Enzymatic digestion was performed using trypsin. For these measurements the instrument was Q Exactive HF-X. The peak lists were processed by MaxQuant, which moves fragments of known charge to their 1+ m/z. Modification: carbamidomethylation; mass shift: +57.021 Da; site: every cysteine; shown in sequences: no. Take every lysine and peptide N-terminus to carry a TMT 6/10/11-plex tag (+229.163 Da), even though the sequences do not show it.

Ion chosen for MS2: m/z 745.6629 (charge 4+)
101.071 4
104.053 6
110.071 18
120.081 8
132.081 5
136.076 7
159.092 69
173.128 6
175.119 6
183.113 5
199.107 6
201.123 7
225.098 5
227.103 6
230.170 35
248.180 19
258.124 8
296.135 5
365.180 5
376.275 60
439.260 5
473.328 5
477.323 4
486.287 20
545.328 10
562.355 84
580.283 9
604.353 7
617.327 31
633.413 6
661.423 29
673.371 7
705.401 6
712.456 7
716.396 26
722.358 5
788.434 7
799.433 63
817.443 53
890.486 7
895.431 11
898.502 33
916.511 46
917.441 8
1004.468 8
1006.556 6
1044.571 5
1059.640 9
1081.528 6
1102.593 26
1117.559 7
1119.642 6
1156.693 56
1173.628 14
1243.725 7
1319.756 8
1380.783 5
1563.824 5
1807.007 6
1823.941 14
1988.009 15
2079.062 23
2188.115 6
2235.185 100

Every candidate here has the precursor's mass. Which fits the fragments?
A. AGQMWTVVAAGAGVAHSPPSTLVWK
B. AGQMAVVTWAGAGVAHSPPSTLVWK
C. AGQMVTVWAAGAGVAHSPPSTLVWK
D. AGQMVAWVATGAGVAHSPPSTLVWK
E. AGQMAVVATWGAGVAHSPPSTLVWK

Which one? C, AGQMVTVWAAGAGVAHSPPSTLVWK. Count of matched b and y ions: 14 for A, 13 for B, 17 for C, 12 for D and 11 for E.

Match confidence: 99%
Fragment assignments: 101.071 -> immonium Q; 104.053 -> immonium M; 110.071 -> immonium H; 159.092 -> immonium W; 173.128 -> int. VT-CO; 183.113 -> int. VT-H2O; 201.123 -> int. VT; 225.098 -> int. HS; 230.170 -> intact tag; 258.124 -> int. WA; 296.135 -> int. AHS; 376.275 -> y1; 486.287 -> b3; 545.328 -> y2-NH3; 562.355 -> y2; 617.327 -> b4; 661.423 -> y3; 716.396 -> b5; 788.434 -> y21³⁺; 799.433 -> b6-H2O; 817.443 -> b6; 898.502 -> b7-H2O; 916.511 -> b7; 1059.640 -> y7; 1102.593 -> b8; 1156.693 -> y8; 1173.628 -> b9; 1243.725 -> y9; 1380.783 -> y10; 1807.007 -> y16; 1823.941 -> b17; 2188.115 -> b21-H2O